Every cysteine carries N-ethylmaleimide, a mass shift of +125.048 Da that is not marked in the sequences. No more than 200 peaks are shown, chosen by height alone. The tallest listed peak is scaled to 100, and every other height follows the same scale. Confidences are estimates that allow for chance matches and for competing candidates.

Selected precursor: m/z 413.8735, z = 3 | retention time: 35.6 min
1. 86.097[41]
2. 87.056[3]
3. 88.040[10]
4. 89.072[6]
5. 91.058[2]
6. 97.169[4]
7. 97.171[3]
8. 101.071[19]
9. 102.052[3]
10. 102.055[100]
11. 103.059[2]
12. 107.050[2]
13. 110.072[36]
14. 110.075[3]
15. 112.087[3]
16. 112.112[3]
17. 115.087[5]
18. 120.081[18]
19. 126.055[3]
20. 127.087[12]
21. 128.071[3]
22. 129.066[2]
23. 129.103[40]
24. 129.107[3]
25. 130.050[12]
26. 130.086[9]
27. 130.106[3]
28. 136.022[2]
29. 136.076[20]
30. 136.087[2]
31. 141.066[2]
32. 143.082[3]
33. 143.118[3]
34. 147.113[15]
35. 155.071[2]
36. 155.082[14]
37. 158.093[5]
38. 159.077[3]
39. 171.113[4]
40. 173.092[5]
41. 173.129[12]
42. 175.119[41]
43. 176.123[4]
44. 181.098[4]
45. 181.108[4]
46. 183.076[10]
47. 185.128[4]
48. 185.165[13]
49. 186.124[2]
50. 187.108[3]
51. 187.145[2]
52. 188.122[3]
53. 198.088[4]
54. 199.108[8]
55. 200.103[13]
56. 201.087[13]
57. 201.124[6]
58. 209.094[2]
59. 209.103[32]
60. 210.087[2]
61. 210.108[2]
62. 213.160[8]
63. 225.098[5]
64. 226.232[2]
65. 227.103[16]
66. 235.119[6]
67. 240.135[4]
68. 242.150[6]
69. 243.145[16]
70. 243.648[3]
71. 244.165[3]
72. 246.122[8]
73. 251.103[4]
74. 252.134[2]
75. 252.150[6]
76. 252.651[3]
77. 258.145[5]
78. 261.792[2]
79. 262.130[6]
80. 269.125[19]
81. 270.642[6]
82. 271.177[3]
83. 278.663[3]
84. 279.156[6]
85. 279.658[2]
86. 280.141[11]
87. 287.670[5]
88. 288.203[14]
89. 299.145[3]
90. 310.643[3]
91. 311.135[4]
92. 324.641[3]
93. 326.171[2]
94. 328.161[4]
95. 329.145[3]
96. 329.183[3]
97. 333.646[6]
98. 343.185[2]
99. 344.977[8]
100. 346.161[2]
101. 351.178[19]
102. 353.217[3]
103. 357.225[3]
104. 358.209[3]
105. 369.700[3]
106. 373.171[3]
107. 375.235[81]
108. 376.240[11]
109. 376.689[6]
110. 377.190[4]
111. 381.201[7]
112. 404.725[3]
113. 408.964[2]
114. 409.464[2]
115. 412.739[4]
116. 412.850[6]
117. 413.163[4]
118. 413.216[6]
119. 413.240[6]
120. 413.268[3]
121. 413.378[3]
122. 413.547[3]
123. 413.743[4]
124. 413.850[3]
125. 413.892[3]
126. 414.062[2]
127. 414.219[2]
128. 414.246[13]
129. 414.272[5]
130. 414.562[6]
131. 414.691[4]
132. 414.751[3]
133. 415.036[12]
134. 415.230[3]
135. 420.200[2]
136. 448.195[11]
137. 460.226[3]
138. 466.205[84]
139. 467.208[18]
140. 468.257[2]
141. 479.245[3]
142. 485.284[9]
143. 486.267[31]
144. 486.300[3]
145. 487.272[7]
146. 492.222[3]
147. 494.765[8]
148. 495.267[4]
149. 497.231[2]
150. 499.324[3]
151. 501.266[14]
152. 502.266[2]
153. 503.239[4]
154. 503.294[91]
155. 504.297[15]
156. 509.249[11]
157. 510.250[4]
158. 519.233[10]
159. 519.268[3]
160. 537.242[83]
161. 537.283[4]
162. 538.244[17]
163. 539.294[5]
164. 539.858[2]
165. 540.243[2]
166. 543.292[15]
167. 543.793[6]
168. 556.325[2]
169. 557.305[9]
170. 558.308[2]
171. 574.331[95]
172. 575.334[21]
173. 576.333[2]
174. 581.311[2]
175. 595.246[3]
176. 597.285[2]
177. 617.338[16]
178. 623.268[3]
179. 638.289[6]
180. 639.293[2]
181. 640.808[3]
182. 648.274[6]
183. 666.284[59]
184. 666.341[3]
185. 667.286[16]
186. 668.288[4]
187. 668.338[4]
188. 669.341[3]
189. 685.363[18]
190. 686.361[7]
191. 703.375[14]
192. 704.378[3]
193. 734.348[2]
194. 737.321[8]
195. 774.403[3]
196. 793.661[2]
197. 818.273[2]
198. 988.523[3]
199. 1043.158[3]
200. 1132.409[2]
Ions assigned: 175.119 y(1) | 288.203 y(2) | 375.235 y(3) | 188.122 y(3)^2 | 503.294 y(4) | 252.150 y(4)^2 | 574.331 y(5) | 287.670 y(5)^2 | 703.375 y(6) | 209.103 b(2) | 280.141 b(3) | 351.178 b(4) | 466.205 b(5) | 537.242 b(6) | 269.125 b(6)^2 | 666.284 b(7) | 333.646 b(7)^2 | 737.321 b(8) | 158.093 y(1)-NH3 | 271.177 y(2)-NH3 | 357.225 y(3)-H2O | 358.209 y(3)-NH3 | 485.284 y(4)-H2O | 486.267 y(4)-NH3 | 243.145 y(4)-H2O^2 | 556.325 y(5)-H2O | 557.305 y(5)-NH3 | 278.663 y(5)-H2O^2 | 279.156 y(5)-NH3^2 | 685.363 y(6)-H2O | 343.185 y(6)-H2O^2 | 262.130 b(3)-H2O | 448.195 b(5)-H2O | 519.233 b(6)-H2O | 648.274 b(7)-H2O | 324.641 b(7)-H2O^2 | 181.108 a(2) | 509.249 a(6) | 638.289 a(7) | 115.087 int AA-CO | 143.082 int AA | 173.092 int AE-CO | 173.129 int SL-CO | 183.076 int AE-H2O | 200.103 int AQ | 201.087 int AE | 201.124 int SL | 311.135 int EAQ-H2O | 329.145 int EAQ | 329.183 int QSL | 86.097 immonium L/I | 88.040 immonium D | 101.071 immonium Q | 102.055 immonium E | 110.072 immonium H | 112.087 immonium R-NH3 | 103.059 immonium E iso1 | 176.123 y(1) iso1 | 210.108 b(2) iso1 | 243.648 y(4)-H2O^2 iso1 | 252.651 y(4)^2 iso1 | 279.658 y(5)-NH3^2 iso1 | 376.240 y(3) iso1 | 467.208 b(5) iso1 | 487.272 y(4)-NH3 iso1 | 504.297 y(4) iso1 | 510.250 a(6) iso1 | 538.244 b(6) iso1 | 558.308 y(5)-NH3 iso1 | 575.334 y(5) iso1 | 576.333 y(5) iso2 | 639.293 a(7) iso1 | 667.286 b(7) iso1 | 668.288 b(7) iso2 | 686.361 y(6)-H2O iso1 | 704.378 y(6) iso1
Suggested sequence: HAAADAEAQSLR
Assignment confidence: confident
Competing matches: none
Modified residues: none
Formula: C50H82N18O19
Theoretical neutral mass: 1238.6004 Da
Precursor error: -1.4 ppm
Backbone bonds with an ion: 10 of 11
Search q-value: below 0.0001
Protein match: Nucleoprotein TPR (Mgtor, A1Z8P9)
Protein positions: 772-783
Organism: Drosophila melanogaster
Order not fixed by the main ion series: H1-A2

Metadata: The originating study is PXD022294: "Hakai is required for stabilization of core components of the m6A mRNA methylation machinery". Species of origin: Drosophila melanogaster. Conditions of this sample: strain: S2R+; material: cells; genotype: control knockdown (lacZ dsRNA). Protein cleavage by trypsin. Data were collected with HCD fragmentation on Q Exactive Plus.